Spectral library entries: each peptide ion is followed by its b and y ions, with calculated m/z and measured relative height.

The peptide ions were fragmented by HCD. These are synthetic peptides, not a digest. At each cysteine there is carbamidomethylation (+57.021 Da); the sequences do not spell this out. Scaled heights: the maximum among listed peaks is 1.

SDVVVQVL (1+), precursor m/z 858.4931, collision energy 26
132.102,0.05 <y1>
203.066,0.01 <b2>
231.170,0.02 <y2>
302.135,0.45 <b3>
359.229,0.20 <y3>
401.203,1.00 <b4>
458.297,0.12 <y4>
500.271,0.65 <b5>
557.366,0.02 <y5>
628.330,0.65 <b6>
656.434,0.01 <y6>
727.398,0.52 <b7>

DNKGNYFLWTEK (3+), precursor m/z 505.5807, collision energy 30
147.113,0.33 <y1>
276.155,0.15 <y2>
282.145,0.03 <y4^2>
338.687,0.03 <y5^2>
377.203,0.53 <y3>
529.237,0.30 <b5>
563.282,1.00 <y4>
643.332,0.04 <y10^2>
676.366,0.99 <y5>
692.300,0.62 <b6>
823.435,0.21 <y6>
839.368,0.16 <b7>

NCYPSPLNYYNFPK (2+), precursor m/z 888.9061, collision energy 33
147.113,0.03 <y1>
244.166,0.22 <y2>
275.081,1.00 <b2>
391.234,0.05 <y3>
438.144,0.41 <b3>
505.277,0.09 <y4>
535.197,0.01 <b4>
578.295,0.09 <y9^2>
621.811,0.02 <y10^2>
668.340,0.11 <y5>
670.338,0.05 <y11^2>
751.869,0.04 <y12^2>
831.404,0.08 <y6>
945.446,0.09 <y7>
1058.531,0.03 <y8>
1155.583,0.19 <y9>
1242.615,0.07 <y10>
1339.668,0.43 <y11>
1502.731,0.05 <y12>

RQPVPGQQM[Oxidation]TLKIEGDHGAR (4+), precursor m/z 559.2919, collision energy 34
175.119,0.18 <y1>
191.614,0.03 <b3^2>
220.622,0.09 <y4^2>
241.148,0.05 <b4^2>
246.156,0.01 <y2>
278.135,0.02 <y5^2>
285.167,0.96 <b2>
289.674,0.01 <b5^2>
303.178,0.16 <y3>
306.646,0.06 <y6^2>
371.167,0.02 <y7^2>
382.214,0.07 <b7^2>
382.220,0.07 <b3>
399.551,0.01 <y11^3>
427.709,0.05 <y8^2>
440.236,0.52 <y4>
446.243,0.03 <b8^2>
481.288,1.00 <b4>
491.249,0.04 <y13^3>
491.757,0.15 <y9^2>
548.299,0.06 <y10^2>
585.293,0.11 <y16^3>
598.823,0.08 <y11^2>
612.285,0.23 <y6>
618.316,0.04 <y17^3>
635.362,0.21 <b6>
672.340,0.09 <y12^2>
693.353,0.02 <y19^3>
736.370,0.04 <y13^2>
741.327,0.25 <y7>
763.421,0.18 <b7>
828.910,0.09 <y15^2>
854.411,0.22 <y8>
877.436,0.17 <y16^2>
891.480,0.04 <b8>
982.506,0.12 <y9>
1095.591,0.04 <y10>
1196.638,0.04 <y11>

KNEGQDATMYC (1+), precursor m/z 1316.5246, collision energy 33
179.048,0.15 <y1>
243.145,0.15 <b2>
342.112,0.42 <y2>
372.188,0.18 <b3>
429.209,0.07 <b4>
473.152,0.07 <y3>
557.268,0.44 <b5>
574.200,0.07 <y4>
672.295,1.00 <b6>
743.332,0.43 <b7>
844.380,0.48 <b8>
975.420,0.52 <b9>
1138.483,0.40 <b10>
1188.430,0.04 <y10>

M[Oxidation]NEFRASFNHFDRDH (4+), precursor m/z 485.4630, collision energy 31
156.077,1.00 <y1>
214.106,0.06 <y3^2>
262.086,0.13 <b2>
271.104,0.05 <y2>
276.125,0.05 <y6^3>
345.154,0.41 <y5^2>
363.162,0.05 <y8^3>
391.128,0.05 <b3>
413.683,0.33 <y6^2>
426.687,0.09 <b7^2>
427.205,0.14 <y3>
467.885,0.28 <y11^3>
470.705,0.24 <y7^2>
516.908,0.78 <y12^3>
542.232,0.70 <y4>
544.239,0.25 <y8^2>
557.243,0.14 <b9^2>
559.922,0.56 <y13^3>
587.755,0.18 <y9^2>
595.258,0.27 <b14^3>
597.936,0.66 <y14^3>
623.273,0.15 <y10^2>
689.300,0.94 <y5>
826.359,0.09 <y6>
1113.478,0.04 <b9>

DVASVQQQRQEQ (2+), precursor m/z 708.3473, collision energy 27
147.076,0.32 <y1>
215.103,0.68 <b2>
276.119,0.09 <y2>
286.140,0.47 <b3>
373.172,0.36 <b4>
404.178,0.08 <y3>
408.702,0.01 <y6^2>
472.240,0.11 <b5>
472.731,0.14 <y7^2>
506.762,0.02 <b9^2>
522.265,0.08 <y8^2>
560.279,0.46 <y4>
565.781,0.13 <y9^2>
570.791,0.04 <b10^2>
600.299,0.09 <b6>
601.300,0.32 <y10^2>
635.313,0.11 <b11^2>
650.834,0.01 <y11^2>
688.337,0.45 <y5>
728.357,0.07 <b7>
816.396,0.60 <y6>
856.416,0.05 <b8>
944.454,1.00 <y7>
1012.517,0.16 <b9>
1043.523,0.29 <y8>
1130.555,0.37 <y9>
1140.576,0.15 <b10>
1201.592,0.19 <y10>
1269.618,0.18 <b11>